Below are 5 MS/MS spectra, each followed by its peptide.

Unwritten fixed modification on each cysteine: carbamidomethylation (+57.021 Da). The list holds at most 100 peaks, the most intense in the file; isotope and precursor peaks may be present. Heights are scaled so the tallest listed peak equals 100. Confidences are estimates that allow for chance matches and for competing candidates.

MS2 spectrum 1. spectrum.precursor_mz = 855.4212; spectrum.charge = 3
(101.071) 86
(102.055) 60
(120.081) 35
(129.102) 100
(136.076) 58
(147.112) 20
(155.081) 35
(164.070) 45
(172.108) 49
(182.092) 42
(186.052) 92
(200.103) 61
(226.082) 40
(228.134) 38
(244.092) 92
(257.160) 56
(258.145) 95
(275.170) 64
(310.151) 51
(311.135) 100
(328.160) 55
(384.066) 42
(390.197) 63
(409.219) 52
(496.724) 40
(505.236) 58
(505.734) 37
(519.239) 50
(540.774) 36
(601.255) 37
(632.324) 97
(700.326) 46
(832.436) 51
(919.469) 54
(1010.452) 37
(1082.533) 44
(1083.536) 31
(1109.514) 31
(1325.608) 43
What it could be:
1) QAQVKDNENVINEYSSILEDQK - 0.99
Molecular formula: C108H174N30O42
Precursor error: +0.6 ppm
Matched intensity: 81%
Backbone bonds with an ion: 11 of 21
Source protein: Fibrinogen beta chain (Fgb, P14480)
Organism: Rattus norvegicus
Measured neutral mass: 2563.242 Da
Peak annotations: y1 = 147.112, y2 = 275.170, y3 = 390.197, y4 = 519.239, y5 = 632.324, y7 = 832.436, y8 = 919.469, y9 = 1082.533, y11 = 1325.608, b2 = 200.103, b3 = 328.160, y1-H2O = 129.102, y2-H2O = 257.160, y2-NH3 = 258.145, b2-H2O = 182.092, b3-H2O = 310.151, b3-NH3 = 311.135, b4-H2O = 409.219, b9-NH3 = 1010.452, b9-H2O^2 = 505.236, b10-NH3 = 1109.514, a1 = 101.071, a2 = 172.108, internal NE-H2O = 226.082, internal QV = 228.134, internal NE = 244.092, Imm-E = 102.055, Imm-Y = 136.076, b9-H2O^2 isotope = 505.734, y9 isotope = 1083.536

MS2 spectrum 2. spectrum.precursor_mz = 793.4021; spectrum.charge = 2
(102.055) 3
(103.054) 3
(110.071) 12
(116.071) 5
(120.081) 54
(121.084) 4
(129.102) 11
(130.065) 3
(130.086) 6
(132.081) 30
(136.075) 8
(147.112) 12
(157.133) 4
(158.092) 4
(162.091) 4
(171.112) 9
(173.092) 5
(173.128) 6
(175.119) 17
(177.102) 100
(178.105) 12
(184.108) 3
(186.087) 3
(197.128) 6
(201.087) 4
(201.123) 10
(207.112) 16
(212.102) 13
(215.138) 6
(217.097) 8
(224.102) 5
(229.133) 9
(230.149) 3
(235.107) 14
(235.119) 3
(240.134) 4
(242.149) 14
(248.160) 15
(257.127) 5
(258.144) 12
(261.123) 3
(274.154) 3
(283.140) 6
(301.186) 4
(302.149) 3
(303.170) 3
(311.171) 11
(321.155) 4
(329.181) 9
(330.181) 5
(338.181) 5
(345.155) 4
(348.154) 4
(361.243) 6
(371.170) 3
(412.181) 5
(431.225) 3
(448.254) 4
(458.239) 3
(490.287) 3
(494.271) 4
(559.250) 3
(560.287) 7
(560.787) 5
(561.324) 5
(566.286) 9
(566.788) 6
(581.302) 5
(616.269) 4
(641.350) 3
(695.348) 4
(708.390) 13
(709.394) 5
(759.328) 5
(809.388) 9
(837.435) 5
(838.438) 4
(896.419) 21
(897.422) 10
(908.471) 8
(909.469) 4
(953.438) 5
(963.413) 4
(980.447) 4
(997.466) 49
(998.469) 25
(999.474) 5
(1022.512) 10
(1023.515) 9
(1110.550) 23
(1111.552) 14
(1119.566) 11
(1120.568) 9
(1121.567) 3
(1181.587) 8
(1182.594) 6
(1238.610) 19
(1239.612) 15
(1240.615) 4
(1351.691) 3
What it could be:
1) FSLGAITSNNSGVYR - 0.99
Molecular formula: C69H108N20O23
Precursor error: +0.0 ppm
Matched intensity: 44%
Backbone bonds with an ion: 12 of 14
Source protein: Alpha-1B-glycoprotein (A1bg, Q9EPH1)
Organism: Rattus norvegicus
Measured neutral mass: 1584.790 Da
Peak annotations: y1 = 175.119, y2 = 338.181, y4 = 494.271, y5 = 581.302, y6 = 695.348, y7 = 809.388, y8 = 896.419, y9 = 997.466, y10 = 1110.550, y11 = 1181.587, y12 = 1238.610, y13 = 1351.691, b2 = 235.107, y1-NH3 = 158.092, y2-NH3 = 321.155, y9-NH3 = 980.447, b2-H2O = 217.097, b5-H2O = 458.239, a2 = 207.112, internal SLG-H2O = 240.134, internal LGA = 242.149, internal SLG = 258.144, internal SLGA = 329.181, Imm-F = 120.081, Imm-Y = 136.075, Imm-F isotope = 121.084, y8 isotope = 897.422, y9 isotope = 998.469, y9 2nd isotope = 999.474, y10 isotope = 1111.552, y11 isotope = 1182.594, y12 isotope = 1239.612, y12 2nd isotope = 1240.615

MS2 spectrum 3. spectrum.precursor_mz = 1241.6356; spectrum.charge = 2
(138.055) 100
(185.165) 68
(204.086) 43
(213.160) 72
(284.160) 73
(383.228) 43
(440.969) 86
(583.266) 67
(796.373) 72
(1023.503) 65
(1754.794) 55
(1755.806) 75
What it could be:
1) VISTLTITESDWLNLNVFTCR - 0.90
Molecular formula: C110H176N28O35S
Precursor error: -0.3 ppm
Matched intensity: 47%
Backbone bonds with an ion: 4 of 20
Measured neutral mass: 2481.257 Da
Peak annotations: y4 = 583.266, y6 = 796.373, y8 = 1023.503, b2 = 213.160, b4-H2O = 383.228, a2 = 185.165

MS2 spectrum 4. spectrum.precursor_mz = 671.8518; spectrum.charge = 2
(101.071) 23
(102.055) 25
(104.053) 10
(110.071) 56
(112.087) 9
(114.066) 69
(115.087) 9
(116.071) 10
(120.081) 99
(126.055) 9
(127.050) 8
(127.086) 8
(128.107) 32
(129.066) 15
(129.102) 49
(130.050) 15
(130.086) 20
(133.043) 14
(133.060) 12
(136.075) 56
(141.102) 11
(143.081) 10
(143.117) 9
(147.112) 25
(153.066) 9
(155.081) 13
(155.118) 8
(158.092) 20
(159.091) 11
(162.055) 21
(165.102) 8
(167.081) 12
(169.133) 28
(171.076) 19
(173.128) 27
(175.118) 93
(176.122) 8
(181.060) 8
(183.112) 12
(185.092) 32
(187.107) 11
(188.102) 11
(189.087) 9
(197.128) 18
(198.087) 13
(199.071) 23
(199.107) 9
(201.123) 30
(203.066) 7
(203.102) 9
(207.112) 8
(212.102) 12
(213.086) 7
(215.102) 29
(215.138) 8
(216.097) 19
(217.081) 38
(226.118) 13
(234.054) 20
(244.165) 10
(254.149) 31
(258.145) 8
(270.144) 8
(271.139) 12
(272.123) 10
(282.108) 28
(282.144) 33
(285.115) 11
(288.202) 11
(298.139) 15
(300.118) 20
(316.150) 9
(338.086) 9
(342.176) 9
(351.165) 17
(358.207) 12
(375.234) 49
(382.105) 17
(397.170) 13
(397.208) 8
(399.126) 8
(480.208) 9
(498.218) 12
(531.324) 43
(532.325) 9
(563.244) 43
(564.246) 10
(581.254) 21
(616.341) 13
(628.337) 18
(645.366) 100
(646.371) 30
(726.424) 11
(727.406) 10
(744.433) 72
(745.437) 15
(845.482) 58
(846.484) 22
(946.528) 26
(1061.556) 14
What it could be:
1) (pyro)-QAVDTTVNGVSIR - 0.99
Molecular formula: C56H95N17O21
Precursor error: +0.2 ppm
Matched intensity: 39%
Backbone bonds with an ion: 9 of 12
Measured neutral mass: 1341.689 Da
Peak annotations: y1 = 175.118, y2 = 288.202, y3 = 375.234, y5 = 531.324, y6 = 645.366, y7 = 744.433, y8 = 845.482, y9 = 946.528, y10 = 1061.556, b3 = 282.144, b4 = 397.170, b5 = 498.218, y1-NH3 = 158.092, y3-NH3 = 358.207, y6-NH3 = 628.337, y7-H2O = 726.424, y7-NH3 = 727.406, b5-H2O = 480.208, b6-H2O = 581.254, a2 = 155.081, a3 = 254.149, internal VNG = 271.139, internal VDT-H2O = 298.139, internal VDT = 316.150, Imm-Q = 101.071, Imm-R-NH3 = 112.087, y1 isotope = 176.122, y5 isotope = 532.325, y6 isotope = 646.371, y7 isotope = 745.437, y8 isotope = 846.484

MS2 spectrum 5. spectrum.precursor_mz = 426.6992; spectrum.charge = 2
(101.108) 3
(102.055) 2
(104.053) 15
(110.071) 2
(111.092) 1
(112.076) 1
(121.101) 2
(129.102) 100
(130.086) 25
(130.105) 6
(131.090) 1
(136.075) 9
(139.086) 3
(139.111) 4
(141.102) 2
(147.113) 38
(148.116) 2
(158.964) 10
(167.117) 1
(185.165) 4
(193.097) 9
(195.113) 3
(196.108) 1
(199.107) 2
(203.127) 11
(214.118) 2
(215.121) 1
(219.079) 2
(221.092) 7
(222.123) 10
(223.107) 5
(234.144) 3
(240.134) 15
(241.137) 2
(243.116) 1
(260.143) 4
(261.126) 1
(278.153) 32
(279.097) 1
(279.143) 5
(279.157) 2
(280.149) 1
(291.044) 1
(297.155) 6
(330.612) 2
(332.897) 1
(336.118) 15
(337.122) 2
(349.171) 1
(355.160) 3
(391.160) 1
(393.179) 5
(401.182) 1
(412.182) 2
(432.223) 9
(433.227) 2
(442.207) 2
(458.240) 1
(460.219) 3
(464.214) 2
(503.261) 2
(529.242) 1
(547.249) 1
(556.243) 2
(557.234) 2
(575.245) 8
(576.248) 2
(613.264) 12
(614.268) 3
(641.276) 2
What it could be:
1) (pyro)-QKGYDMK - 0.99
Molecular formula: C37H57N9O12S
Precursor error: -1.0 ppm
Matched intensity: 83%
Backbone bonds with an ion: 5 of 6
Measured neutral mass: 851.384 Da
Peak annotations: y1 = 147.113, y2 = 278.153, y3 = 393.179, y4 = 556.243, y5 = 613.264, b2 = 240.134, b3 = 297.155, b4 = 460.219, b5 = 575.245, y1-H2O = 129.102, y1-NH3 = 130.086, y2-H2O = 260.143, y2-NH3 = 261.126, b2-H2O = 222.123, b2-NH3 = 223.107, b3-H2O = 279.143, b4-H2O = 442.207, b5-H2O = 557.234, a4 = 432.223, a5 = 547.249, internal GY-CO = 193.097, internal GY = 221.092, internal YD = 279.097, internal GYD = 336.118, internal KGYD = 464.214, Imm-K = 101.108, Imm-M = 104.053, Imm-Y = 136.075, y1-H2O isotope = 130.105, y1-NH3 isotope = 131.090, y1 isotope = 148.116, b2 isotope = 241.137, y2 isotope = 279.157, b3-H2O isotope = 280.149, internal GYD isotope = 337.122, a4 isotope = 433.227, b5 isotope = 576.248, y5 isotope = 614.268

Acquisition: The sample analysed here came from Rattus norvegicus. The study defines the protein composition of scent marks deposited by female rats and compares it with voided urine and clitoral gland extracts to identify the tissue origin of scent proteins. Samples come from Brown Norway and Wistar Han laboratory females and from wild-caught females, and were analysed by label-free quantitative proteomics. Cleavage enzyme: trypsin.